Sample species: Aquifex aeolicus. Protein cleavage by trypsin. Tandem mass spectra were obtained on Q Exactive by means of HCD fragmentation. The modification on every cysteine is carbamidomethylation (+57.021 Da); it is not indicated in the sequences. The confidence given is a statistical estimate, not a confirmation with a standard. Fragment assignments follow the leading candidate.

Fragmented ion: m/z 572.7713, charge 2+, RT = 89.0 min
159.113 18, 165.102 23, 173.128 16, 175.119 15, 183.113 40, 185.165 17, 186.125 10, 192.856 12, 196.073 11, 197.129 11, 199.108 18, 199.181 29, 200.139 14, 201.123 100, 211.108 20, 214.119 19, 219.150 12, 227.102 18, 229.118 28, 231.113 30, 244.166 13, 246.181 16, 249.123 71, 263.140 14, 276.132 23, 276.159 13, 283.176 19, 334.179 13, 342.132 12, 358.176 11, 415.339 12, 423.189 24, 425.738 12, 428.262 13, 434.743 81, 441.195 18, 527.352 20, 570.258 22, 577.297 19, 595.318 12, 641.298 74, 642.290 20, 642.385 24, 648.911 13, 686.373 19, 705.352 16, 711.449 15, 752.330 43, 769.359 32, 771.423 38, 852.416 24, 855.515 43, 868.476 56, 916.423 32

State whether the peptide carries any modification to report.
Yes. Modification(s): oxidation on M7.

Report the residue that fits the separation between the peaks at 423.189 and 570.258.
The residue matching the gap of 147.069 is phenylalanine (F), residue mass 147.068.

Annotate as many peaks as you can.
ion	m/z
y2	276.159
y3	423.189
y4	570.258
y5	641.298
y6	769.359
y7	916.423
b2	229.118
y5-CH4SO	577.297
y6-CH4SO	705.352
y6-NH3	752.330
b2-H2O	211.108
b3-H2O	358.176
a2	201.123

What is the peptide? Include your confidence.
1) EVFQAFM[Oxidation]EK | secure, 99%
Probably co-isolated: EFPEDAPLVK, charge 2, m/z 572.80; its peaks: y2 246.181, y5 527.352, y6 642.385, y7 771.423, y8 868.476